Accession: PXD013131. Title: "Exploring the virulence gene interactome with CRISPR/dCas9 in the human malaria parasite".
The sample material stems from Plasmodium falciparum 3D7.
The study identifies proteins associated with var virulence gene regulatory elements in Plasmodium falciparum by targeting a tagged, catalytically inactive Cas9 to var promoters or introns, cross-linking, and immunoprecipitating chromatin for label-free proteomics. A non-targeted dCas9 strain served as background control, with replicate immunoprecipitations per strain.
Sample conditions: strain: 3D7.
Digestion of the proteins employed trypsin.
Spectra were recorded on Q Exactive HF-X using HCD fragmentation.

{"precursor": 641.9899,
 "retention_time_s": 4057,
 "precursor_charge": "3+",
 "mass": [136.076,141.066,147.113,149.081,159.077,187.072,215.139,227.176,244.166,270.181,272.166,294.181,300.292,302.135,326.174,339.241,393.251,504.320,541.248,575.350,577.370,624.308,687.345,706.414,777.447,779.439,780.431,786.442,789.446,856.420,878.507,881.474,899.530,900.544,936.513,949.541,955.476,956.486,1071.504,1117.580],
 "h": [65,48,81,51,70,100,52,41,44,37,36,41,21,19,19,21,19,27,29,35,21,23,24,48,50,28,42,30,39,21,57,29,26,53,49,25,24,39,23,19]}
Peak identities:
147.113 y1 +K
294.181 y2 +F
393.251 y3 +V
577.370 y4 +K(+56.03)
706.414 y5 +E
777.447 y6 +A
878.507 y7 +T
949.541 y8 +A
187.072 b2 +GE
1117.580 y10-H2O
159.077 a2
302.135 int(TEA)
Top hit: GETTTEAVDAATAEK(+56.03)VFK (90%)
Monoisotopic mass: 1922.9473 Da | Error: +0.3 ppm | Protein: Immunoglobulin G-binding protein G (spg, P06654) | Position in protein: 240-257 | Organism: Streptococcus sp.